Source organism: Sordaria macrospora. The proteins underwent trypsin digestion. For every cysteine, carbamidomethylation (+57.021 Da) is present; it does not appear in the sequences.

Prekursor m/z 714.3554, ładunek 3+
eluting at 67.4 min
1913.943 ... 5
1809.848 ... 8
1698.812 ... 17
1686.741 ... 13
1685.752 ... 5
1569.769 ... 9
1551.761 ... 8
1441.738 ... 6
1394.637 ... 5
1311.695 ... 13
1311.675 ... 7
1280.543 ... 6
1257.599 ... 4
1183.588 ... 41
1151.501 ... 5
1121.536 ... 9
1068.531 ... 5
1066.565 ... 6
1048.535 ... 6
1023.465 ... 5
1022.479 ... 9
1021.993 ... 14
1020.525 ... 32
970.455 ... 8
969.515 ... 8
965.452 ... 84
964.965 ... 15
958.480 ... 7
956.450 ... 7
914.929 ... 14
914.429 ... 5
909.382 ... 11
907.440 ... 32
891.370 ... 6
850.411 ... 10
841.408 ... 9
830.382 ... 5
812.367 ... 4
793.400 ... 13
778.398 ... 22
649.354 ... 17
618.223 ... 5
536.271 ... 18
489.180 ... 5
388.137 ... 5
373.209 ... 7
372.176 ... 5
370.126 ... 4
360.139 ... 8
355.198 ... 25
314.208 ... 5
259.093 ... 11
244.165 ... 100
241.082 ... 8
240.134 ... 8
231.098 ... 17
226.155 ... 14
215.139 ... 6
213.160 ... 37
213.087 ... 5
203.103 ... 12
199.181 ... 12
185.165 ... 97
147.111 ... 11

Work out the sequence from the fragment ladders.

The precursor at m/z 714.3554, charge 3+, has a neutral mass of 2140.044 Da.

y ladder, read from the C-terminal end, beginning with water plus a proton (19.018):
y1 147.111: +128.093 = K
y2 244.165: +97.054 = P
y3 373.209: +129.044 = E
y4 536.271: +163.062 = Y
y5 649.354: +113.083 = L/I
y6 778.398: +129.044 = E
y7 907.440: +129.042 = E
y8 1020.525: +113.085 = L/I
y9 1183.588: +163.063 = Y
y10 1311.675: +128.087 = K
y12 1569.769: +258.094 = a gap consistent with E + E
y13 1698.812: +129.043 = E
Mass difference, last y ion to MH+: 442.24 = a stretch of undetermined residues

The b series goes from the N-terminus, and its starting value is a proton (1.007):
b2 213.160: +212.153 = maybe L/I + V; order not shown
b3 314.208: +101.048 = T
b? 830.382: +516.174 = a stretch of undetermined residues
b? 958.480: +128.098 = K
b? 1121.536: +163.056 = Y

Between the cleavages of b 314.208 and y 1698.812, by the precursor mass: 129.04 = E

Reading, N- to C-terminus: (212.153 Da)TEE(258.094 Da)KYLEELYEPK (unresolved stretches are given as masses). L = Leu or Ile.

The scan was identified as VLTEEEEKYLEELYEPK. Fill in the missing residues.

212.153: VL, 212.152 by calculation
258.094: EE, 258.085 by calculation
The peptide's calculated mass is 2140.046 Da.

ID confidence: high
Ions assigned: 147.111: y1 | 185.165: a2 | 203.103: int TE-CO | 213.087: int TE-H2O | 213.160: b2 | 215.139: int LT | 226.155: y2-H2O | 231.098: int TE | 241.082: int EE-H2O | 244.165: y2 | 259.093: int EE | 314.208: b3 | 355.198: y3-H2O | 360.139: int TEE | 370.126: int EEE-H2O | 372.176: int LEE | 373.209: y3 | 388.137: int EEE | 489.180: int TEEE | 536.271: y4 | 649.354: y5 | 778.398: y6 | 812.367: b7-H2O | 830.382: b7 | 907.440: y7 | 914.429: y14^2 | 956.450: y15-NH3^2 | 958.480: b8 | 1020.525: y8 | 1121.536: b9 | 1183.588: y9 | 1311.675: y10 | 1551.761: y12-H2O | 1569.769: y12 | 1698.812: y13 | 1809.848: y14-H2O